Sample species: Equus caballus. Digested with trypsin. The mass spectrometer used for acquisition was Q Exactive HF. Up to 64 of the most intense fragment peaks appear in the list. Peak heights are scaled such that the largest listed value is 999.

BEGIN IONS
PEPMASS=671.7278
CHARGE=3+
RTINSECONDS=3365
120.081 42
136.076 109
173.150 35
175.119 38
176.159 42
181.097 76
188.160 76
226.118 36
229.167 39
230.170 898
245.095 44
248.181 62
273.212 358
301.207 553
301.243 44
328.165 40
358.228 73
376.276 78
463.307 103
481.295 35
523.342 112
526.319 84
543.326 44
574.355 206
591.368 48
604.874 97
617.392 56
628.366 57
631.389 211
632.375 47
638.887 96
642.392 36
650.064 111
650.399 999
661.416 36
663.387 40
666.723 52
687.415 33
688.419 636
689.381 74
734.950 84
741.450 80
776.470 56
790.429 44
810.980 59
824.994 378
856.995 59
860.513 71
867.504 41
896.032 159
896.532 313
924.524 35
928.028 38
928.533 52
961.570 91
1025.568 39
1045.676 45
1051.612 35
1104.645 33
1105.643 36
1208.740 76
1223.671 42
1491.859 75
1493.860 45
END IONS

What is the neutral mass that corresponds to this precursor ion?
(m/z − 1.00728) × 3 = 2012.162 Da.

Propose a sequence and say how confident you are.
(tmt)-APM(ox)FIYK(tmt)PQSK(tmt) (99%)

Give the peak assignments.
120.081 immonium F; 136.076 immonium Y; 230.170 intact tag; 273.212 a1; 301.207 b1; 376.276 y1; 463.307 y2; 481.295 b3-CH4SO; 523.342 y5++; 591.368 y3; 604.874 y6++; 628.366 b4-CH4SO; 650.399 prec-CH4SO+++; 661.416 y7++; 663.387 b7++; 688.419 y4; 734.950 y8++; 741.450 b5-CH4SO; 824.994 y10-CH4SO++; 856.995 y10++; 1045.676 y5; 1208.740 y6
Probably co-isolated: (tmt)-GAPAYTPTTGPQVSPLAR (3+, m/z 671.70): 175.119 y1; 358.228 b2; 526.319 b4; 543.326 y5; 642.392 y6; 689.381 b5; 790.429 b6; 867.504 y8; 924.524 y9; 1025.568 y10; 1223.671 y12